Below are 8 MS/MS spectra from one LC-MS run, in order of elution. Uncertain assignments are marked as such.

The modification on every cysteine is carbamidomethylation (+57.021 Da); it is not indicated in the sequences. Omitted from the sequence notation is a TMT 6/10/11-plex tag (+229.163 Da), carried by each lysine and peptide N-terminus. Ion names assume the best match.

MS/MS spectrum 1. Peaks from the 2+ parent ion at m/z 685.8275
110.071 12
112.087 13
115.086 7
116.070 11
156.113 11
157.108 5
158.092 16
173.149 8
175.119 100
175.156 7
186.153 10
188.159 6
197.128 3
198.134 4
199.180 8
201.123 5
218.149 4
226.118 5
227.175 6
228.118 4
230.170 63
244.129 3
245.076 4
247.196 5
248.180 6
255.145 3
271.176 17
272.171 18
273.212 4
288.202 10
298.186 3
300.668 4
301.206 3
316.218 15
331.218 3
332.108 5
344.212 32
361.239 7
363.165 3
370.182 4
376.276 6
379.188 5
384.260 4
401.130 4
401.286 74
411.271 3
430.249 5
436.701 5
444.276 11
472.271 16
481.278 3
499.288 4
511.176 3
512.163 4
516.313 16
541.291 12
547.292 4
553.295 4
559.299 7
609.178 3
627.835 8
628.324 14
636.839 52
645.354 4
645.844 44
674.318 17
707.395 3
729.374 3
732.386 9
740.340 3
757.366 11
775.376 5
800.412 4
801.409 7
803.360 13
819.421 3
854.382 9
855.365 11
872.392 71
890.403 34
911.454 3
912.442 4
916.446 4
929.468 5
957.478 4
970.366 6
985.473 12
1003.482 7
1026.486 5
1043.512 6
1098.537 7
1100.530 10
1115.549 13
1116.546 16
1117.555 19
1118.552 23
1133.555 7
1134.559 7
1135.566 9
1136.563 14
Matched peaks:
ion	m/z
y1	175.119
y2	288.202
y3	401.286
y4	516.313
y5	645.354
y6	732.386
b1	344.212
b2	472.271
b6	970.366
y1-H2O	157.108
y1-NH3	158.092
y2-NH3	271.176
y3-NH3	384.260
y4-NH3	499.288
y7-H3PO4	801.409
y8-H3PO4	929.468
b3-H3PO4	541.291
b4-H3PO4	628.324
b5-H3PO4	757.366
b6-H3PO4	872.392
b7-H3PO4	985.473
a1	316.218
a2	444.276
precursor-H3PO4^2	636.839
int. IL-CO	199.180
int. IL	227.175
int. ED	245.076
int. SED	332.108
R-NH3 immonium	112.087
whole tag	230.170
Putative peptide: NQS(ph)SEDILR, probability 0.85; or NQSS(ph)EDILR, probability 0.15
The site of the modification is ambiguous.
Monoisotopic mass: 1369.6442 Da
Explained intensity: 54%
Bond coverage: 8 of 8
Taxon: Homo sapiens
Neutral mass: 1369.640 Da

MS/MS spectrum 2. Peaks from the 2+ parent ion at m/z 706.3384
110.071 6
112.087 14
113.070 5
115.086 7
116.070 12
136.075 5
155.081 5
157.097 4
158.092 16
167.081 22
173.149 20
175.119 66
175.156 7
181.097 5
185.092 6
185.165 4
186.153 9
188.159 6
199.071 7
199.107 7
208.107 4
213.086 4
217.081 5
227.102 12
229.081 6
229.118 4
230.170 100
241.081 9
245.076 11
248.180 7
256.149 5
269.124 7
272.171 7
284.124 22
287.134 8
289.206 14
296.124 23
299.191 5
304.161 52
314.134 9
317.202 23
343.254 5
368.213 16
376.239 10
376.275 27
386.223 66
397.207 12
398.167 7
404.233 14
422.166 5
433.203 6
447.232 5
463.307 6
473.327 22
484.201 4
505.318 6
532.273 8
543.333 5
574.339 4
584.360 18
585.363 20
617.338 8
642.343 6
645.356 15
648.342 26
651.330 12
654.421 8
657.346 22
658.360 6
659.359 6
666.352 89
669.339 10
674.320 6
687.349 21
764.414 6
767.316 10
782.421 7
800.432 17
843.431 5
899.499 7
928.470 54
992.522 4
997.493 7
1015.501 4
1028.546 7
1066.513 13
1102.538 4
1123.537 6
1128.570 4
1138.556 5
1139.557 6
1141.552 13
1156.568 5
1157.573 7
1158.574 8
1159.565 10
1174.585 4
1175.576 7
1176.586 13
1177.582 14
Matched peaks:
ion	m/z
y1	175.119
y2	304.161
y3	433.203
y4	532.273
y5	645.356
y8	928.470
b1	317.202
b2	484.201
b5	767.316
y1-NH3	158.092
y2-NH3	287.134
y9-H3PO4	997.493
b2-H3PO4	386.223
b5-H3PO4	669.339
b6-H3PO4	782.421
a1	289.206
precursor-H3PO4^2	657.346
int. PGE	284.124
int. PGEI	397.207
R-NH3 immonium	112.087
whole tag	230.170
Putative peptide: SS(ph)PGEIVEER, probability 0.95
Monoisotopic mass: 1410.6595 Da
Explained intensity: 41%
Bond coverage: 7 of 9
Taxon: Homo sapiens
Neutral mass: 1410.662 Da

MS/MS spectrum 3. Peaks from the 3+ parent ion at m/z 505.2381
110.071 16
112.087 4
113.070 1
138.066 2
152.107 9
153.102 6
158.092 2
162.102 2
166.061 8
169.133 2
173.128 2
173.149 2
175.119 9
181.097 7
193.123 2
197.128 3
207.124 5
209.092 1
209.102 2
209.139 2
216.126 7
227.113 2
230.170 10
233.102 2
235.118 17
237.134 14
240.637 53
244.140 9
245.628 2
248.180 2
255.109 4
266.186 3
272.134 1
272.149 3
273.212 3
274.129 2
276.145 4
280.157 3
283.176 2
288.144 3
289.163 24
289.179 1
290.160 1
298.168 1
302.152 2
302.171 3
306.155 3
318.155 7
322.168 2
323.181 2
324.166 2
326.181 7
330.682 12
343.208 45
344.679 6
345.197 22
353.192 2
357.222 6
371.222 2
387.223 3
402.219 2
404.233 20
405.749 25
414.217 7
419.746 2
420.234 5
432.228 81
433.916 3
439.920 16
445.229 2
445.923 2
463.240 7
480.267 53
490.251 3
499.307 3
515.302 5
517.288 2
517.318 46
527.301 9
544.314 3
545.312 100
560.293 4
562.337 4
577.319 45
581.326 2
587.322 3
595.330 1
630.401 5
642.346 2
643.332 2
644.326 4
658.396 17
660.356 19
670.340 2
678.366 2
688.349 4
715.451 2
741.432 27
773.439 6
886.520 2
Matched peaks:
ion	m/z
y1	175.119
b1	345.197
b2	432.228
b3	545.312
b4	658.396
y1-NH3	158.092
y2-H3PO4	244.140
y3-H3PO4	343.208
y4-H3PO4	480.267
y4-H3PO4^2	240.637
y5-H3PO4	577.319
y5-H3PO4^2	289.163
b2-H2O	414.217
b3-H2O	527.301
b5-H3PO4	741.432
a2	404.233
a3	517.318
a4	630.401
int. PH-CO	207.124
int. HV-CO	209.139
int. PH	235.118
int. HV	237.134
H immonium	110.071
R-NH3 immonium	112.087
whole tag	230.170
Putative peptide: DSLIT(ph)PHVS(ph)R, probability 0.95
Monoisotopic mass: 1512.6942 Da
Explained intensity: 69%
Bond coverage: 5 of 9
Neutral mass: 1512.692 Da

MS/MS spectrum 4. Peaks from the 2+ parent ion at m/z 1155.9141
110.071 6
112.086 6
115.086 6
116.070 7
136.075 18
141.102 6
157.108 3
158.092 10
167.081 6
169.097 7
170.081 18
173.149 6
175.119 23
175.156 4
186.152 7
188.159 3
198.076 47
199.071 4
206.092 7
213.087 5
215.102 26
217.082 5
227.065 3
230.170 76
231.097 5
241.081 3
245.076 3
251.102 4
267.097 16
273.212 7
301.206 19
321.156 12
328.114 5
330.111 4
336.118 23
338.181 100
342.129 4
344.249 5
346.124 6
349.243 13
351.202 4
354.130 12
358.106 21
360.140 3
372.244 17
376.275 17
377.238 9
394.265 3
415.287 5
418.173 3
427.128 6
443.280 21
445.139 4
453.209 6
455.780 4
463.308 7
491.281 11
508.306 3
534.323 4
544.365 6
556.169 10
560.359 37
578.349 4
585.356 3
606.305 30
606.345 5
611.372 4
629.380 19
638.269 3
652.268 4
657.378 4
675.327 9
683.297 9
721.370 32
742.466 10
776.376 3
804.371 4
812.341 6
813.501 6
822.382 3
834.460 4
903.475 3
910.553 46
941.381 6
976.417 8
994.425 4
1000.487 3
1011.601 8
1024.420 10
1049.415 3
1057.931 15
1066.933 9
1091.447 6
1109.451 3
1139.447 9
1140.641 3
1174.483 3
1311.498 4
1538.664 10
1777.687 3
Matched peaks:
ion	m/z
y1	175.119
y2	338.181
y3	453.209
y5	683.297
y6	812.341
y7	941.381
b1	377.238
b2	491.281
b3	606.305
y1-H2O	157.108
y1-NH3	158.092
y2-NH3	321.156
y8-H3PO4	1024.420
y9-H3PO4	1139.447
y11-H3PO4	1311.498
b4-H3PO4	675.327
b5-H3PO4	804.371
b7-H3PO4	976.417
b8-H3PO4	1091.447
a1	349.243
int. TED-H2O	328.114
int. EET-H2O	342.129
int. TED	346.124
int. EET	360.140
R-NH3 immonium	112.086
Y immonium	136.075
whole tag	230.170
Putative peptide: FNDS(ph)EGDDT(ph)EETEDYR, probability 0.99
Monoisotopic mass: 2309.8089 Da
Explained intensity: 38%
Bond coverage: 9 of 15
Taxon: Homo sapiens
Neutral mass: 2309.814 Da

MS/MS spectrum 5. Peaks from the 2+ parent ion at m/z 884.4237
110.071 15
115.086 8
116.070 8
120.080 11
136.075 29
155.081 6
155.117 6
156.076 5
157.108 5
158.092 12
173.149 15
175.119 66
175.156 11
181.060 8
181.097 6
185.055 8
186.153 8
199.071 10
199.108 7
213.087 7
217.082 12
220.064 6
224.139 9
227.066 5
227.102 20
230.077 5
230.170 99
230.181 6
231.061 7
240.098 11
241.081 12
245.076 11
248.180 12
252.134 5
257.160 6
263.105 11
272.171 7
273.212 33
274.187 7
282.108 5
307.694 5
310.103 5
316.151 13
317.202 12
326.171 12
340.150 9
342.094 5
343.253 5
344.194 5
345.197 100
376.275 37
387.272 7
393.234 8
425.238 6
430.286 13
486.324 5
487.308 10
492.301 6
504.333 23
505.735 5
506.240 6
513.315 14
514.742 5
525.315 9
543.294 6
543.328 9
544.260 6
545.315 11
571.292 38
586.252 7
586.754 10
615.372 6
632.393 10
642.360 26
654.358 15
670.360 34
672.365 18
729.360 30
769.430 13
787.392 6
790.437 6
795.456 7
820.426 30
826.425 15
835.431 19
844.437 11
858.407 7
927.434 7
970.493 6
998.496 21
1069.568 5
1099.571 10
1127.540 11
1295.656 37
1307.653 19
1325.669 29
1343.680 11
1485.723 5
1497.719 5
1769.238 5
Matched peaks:
ion	m/z
y1	175.119
y2	274.187
y3	387.272
b1	345.197
b3	571.292
b4	670.360
b5	769.430
b7	998.496
b8	1127.540
y1-H2O	157.108
y1-NH3	158.092
y2-NH3	257.160
y5-H3PO4	543.328
y6-H3PO4	672.365
y7-H3PO4	787.392
y10-H3PO4	1099.571
y12-H3PO4	1325.669
a1	317.202
a3	543.294
precursor-H3PO4^2	835.431
int. PEV	326.171
int. PEVV	425.238
whole tag	230.170
Putative peptide: DPEVVNDESS(ph)LVR, probability 0.60; or DPEVVNDES(ph)SLVR, probability 0.40
The site of the modification is ambiguous.
Taxon: Homo sapiens
Neutral mass: 1766.833 Da

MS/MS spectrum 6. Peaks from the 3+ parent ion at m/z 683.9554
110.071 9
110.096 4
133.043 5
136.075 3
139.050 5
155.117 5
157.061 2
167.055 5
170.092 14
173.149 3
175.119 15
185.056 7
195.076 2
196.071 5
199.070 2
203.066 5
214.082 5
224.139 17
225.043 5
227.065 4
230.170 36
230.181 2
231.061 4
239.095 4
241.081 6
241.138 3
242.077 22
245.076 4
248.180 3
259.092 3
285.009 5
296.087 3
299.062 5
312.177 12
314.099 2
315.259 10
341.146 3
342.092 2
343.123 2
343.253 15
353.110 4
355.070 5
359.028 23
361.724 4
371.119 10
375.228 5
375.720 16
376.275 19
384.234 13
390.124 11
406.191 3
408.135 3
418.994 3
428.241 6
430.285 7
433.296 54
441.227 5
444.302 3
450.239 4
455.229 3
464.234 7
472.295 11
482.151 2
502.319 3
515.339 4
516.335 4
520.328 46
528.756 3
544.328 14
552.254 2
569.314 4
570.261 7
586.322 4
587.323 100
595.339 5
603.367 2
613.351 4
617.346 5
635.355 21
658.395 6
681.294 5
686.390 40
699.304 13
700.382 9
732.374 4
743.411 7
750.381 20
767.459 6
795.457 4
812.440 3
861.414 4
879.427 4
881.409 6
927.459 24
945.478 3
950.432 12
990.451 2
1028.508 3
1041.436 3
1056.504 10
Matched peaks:
ion	m/z
y1	175.119
y2	312.177
y4	570.261
y5	699.304
b1	343.253
b2	430.285
b3	544.328
y4-H2O	552.254
y5-H2O	681.294
y5-H2O^2	341.146
y7-H3PO4	881.409
y8-H3PO4	1041.436
b4-H2O	613.351
b5-H3PO4	700.382
a1	315.259
a3	516.335
H immonium	110.071
C(cam) immonium	133.043
whole tag	230.170
Putative peptide: LSNSS(ph)LCS(ph)IEEEHR, probability 0.55; or LSNS(ph)SLCS(ph)IEEEHR, probability 0.45
The site of the modification is ambiguous.
Taxon: Homo sapiens
Neutral mass: 2048.844 Da

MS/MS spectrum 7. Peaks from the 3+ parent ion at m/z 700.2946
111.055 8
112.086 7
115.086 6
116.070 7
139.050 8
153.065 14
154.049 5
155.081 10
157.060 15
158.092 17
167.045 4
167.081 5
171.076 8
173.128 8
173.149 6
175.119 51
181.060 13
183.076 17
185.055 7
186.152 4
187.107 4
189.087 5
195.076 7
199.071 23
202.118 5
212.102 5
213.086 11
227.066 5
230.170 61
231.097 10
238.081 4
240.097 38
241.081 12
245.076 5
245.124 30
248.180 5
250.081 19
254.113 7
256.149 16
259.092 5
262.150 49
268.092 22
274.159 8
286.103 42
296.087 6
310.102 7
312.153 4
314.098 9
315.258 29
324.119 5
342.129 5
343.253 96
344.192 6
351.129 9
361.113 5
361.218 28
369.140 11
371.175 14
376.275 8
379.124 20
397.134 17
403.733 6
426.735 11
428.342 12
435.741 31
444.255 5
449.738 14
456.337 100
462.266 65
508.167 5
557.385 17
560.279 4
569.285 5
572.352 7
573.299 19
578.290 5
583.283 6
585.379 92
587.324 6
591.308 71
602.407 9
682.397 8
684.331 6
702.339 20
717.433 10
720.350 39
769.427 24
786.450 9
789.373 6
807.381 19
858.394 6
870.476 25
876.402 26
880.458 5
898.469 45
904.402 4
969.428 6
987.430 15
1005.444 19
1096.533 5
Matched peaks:
ion	m/z
y1	175.119
y2	262.150
y3	361.218
y4	462.266
y5	591.308
y6	720.350
y7	807.381
b1	343.253
b2	456.337
b3	585.379
y1-NH3	158.092
y2-NH3	245.124
y3-NH3	344.192
y4-H2O	444.255
y5-H2O	573.299
y6-H2O	702.339
y7-H2O	789.373
y8-H3PO4	876.402
y9-H3PO4	1005.444
b4-H2O	682.397
b5-H3PO4	769.427
b6-H3PO4	898.469
a1	315.258
a2	428.342
a3	557.385
int. VS	187.107
int. ET-H2O	213.086
int. ED-H2O	227.066
int. ET	231.097
int. EE-H2O	241.081
int. ED	245.076
int. EE	259.092
R-NH3 immonium	112.086
whole tag	230.170
Putative peptide: LLEDS(ph)EES(ph)SEETVSR, probability 0.90; or LLEDS(ph)EESS(ph)EETVSR, probability 0.05
The site of the modification is ambiguous.
Monoisotopic mass: 2097.8595 Da
Explained intensity: 60%
Bond coverage: 10 of 14
Taxon: Homo sapiens
Neutral mass: 2097.862 Da

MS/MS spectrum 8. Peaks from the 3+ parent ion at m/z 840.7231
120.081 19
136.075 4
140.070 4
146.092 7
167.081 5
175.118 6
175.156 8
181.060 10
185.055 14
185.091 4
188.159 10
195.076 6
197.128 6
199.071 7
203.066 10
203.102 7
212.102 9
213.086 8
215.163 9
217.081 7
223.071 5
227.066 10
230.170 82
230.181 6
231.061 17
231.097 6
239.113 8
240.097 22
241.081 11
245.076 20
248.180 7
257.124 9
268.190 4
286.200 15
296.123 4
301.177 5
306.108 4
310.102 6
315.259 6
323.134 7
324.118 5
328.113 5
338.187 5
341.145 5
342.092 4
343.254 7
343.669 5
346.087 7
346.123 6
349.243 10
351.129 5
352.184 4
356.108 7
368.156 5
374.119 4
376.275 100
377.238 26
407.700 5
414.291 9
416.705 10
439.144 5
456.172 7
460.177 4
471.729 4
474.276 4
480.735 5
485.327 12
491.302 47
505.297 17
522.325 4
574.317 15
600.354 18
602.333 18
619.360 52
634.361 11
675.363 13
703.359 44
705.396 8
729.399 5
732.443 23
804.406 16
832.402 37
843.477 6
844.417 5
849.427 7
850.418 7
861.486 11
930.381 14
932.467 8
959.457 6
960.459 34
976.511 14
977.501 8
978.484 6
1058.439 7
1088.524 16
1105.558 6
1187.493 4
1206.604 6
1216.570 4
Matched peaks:
ion	m/z
y1	376.275
y2	491.302
y3	619.360
y4	732.443
y5	861.486
y6	976.511
y7	1105.558
y8	1206.604
b1	377.238
b2	505.297
b5	930.381
b6	1058.439
y2-NH3	474.276
y3-NH3	602.333
y3-H2O^2	301.177
y5-H2O	843.477
b3-H3PO4	574.317
b4-H3PO4	703.359
b5-H3PO4	832.402
b6-H3PO4	960.459
b7-H3PO4	1088.524
b8-H3PO4	1216.570
a1	349.243
int. TE-CO	203.102
int. TE-H2O	213.086
int. ED-CO	217.081
int. ED-H2O	227.066
int. TE	231.097
int. ED	245.076
int. QQ	257.124
int. TED-H2O	328.113
int. TED	346.123
int. EDE-H2O	356.108
int. EDE	374.119
F immonium	120.081
whole tag	230.170
Putative peptide: FQS(ph)EEQQQTEDELQDK, probability 0.99
Monoisotopic mass: 2519.1471 Da
Explained intensity: 60%
Bond coverage: 12 of 15
Taxon: Bos taurus
Neutral mass: 2519.147 Da

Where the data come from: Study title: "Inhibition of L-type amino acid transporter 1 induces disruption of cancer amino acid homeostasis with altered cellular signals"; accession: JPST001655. The specimen is from Homo sapiens. The sample: material: biliary tract cancer cells; strain: KKU-100; time: 15 min; extract: Fe(III)-IMAC phosphopeptide enrichment. Protein digestion was performed with trypsin. Mass spectrometer: Q Exactive.